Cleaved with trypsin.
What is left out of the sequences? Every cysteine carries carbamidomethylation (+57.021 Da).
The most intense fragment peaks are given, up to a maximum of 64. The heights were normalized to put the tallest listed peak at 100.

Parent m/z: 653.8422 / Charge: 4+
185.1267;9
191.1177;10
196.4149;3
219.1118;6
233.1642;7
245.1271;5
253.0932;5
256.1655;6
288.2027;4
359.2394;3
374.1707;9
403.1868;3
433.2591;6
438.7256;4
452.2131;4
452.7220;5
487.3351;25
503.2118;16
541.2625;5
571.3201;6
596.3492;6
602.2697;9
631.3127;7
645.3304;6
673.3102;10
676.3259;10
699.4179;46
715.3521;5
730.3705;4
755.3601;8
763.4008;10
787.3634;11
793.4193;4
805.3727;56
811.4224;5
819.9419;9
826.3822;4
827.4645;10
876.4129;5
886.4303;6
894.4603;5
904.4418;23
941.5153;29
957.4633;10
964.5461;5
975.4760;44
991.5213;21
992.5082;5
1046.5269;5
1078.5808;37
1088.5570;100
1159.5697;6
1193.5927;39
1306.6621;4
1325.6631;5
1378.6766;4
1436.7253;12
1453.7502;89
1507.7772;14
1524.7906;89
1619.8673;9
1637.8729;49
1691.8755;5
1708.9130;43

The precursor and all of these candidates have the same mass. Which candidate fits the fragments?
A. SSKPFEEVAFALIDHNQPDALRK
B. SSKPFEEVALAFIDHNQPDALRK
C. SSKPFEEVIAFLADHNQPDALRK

B, namely SSKPFEEVALAFIDHNQPDALRK. The number of matched b and y ions is 16 for A, 19 for B and 15 for C.

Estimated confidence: near certain
Peak labels:
* 1088.5570 = b10
* 1453.7502 = y12
* 1524.7906 = y13
* 805.3727 = b7
* 1637.8729 = y14
* 699.4179 = y6
* 975.4760 = b9
* 1708.9130 = y15
* 1193.5927 = y10
* 1078.5808 = y9
* 941.5153 = y8
* 487.3351 = y4
* 904.4418 = b8
* 503.2118 = int(PFEE)
* 1507.7772 = y13-NH3
* 1436.7253 = y12-NH3
* 787.3634 = b7-H2O
* 957.4633 = b17++
* 191.1177 = int(AF-CO)
* 676.3259 = b6
* 827.4645 = y7
* 374.1707 = int(PFE)
* 185.1267 = int(AL)
* 1619.8673 = y14-H2O
* 219.1118 = int(AF)
* 256.1655 = int(ALA)
* 645.3304 = b12-NH3++
* 886.4303 = b8-H2O
* 253.0932 = int(DH)
* 1691.8755 = y15-NH3
* 452.7220 = b8++
* 245.1271 = int(PF)
* 1306.6621 = b12
* 403.1868 = b7++